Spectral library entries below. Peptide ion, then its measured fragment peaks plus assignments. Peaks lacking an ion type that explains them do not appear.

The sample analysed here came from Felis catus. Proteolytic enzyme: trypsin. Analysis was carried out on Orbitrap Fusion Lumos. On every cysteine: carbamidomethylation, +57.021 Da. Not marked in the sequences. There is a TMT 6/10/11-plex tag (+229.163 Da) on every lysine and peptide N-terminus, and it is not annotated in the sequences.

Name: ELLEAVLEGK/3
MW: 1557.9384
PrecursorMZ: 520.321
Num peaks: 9
230.170 85 cleaved tag
376.276 95 y1
433.297 73 y2
562.340 61 y3
585.380 47 b3
675.429 33 y4
714.423 63 b4
785.458 100 b5
884.528 47 b6
Match probability: 99%